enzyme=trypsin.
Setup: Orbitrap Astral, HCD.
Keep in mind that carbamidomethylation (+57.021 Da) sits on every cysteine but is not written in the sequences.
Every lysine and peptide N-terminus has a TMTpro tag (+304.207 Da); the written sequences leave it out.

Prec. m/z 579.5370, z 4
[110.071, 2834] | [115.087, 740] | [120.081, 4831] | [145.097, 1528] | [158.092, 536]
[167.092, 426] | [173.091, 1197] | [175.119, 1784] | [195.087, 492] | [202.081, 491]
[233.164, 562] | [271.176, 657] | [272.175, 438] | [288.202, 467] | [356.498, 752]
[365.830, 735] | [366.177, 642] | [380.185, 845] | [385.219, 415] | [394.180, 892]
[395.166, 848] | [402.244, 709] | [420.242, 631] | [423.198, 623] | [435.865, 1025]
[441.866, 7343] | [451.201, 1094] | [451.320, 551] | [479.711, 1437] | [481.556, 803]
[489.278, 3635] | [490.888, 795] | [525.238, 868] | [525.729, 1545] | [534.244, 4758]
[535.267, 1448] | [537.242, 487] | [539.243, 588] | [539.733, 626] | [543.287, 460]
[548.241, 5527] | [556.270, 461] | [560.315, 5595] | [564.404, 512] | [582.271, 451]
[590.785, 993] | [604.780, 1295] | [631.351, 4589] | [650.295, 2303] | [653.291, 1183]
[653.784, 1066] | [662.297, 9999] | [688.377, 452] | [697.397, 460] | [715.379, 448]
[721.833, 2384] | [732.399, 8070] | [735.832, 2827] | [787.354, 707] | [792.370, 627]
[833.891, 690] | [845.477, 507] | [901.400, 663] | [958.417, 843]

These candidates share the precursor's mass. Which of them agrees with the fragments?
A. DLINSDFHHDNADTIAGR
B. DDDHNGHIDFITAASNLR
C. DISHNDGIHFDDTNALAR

B - DDDHNGHIDFITAASNLR.

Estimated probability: 99%
What each peak is:
662.30	b9++
732.40	y7
441.87	b9+++
560.32	y5
548.24	b7++
120.08	imm(F)
631.35	y6
489.28	y4
110.07	imm(H)
735.83	b10++
650.30	b3
175.12	y1
145.10	internal TA-CO
535.27	b2
479.71	b6++
604.78	b8++
173.09	internal TA
653.29	b9-H2O++
451.20	b5++
653.78	b9-NH3++
394.18	b4++
958.42	b6
490.89	b10+++
365.83	b7+++
402.24	y3
787.35	b4
833.89	b12-H2O++
901.40	b5
271.18	y2-NH3
366.18	internal HID
420.24	b1
792.37	b11++
539.73	b7-NH3++
423.20	internal GHID
539.24	b7-H2O++
158.09	y1-NH3
845.48	y8
195.09	internal GH
202.08	internal SN
288.20	y2
543.29	y5-NH3
715.38	y7-NH3
167.09	internal GH-CO
385.22	y3-NH3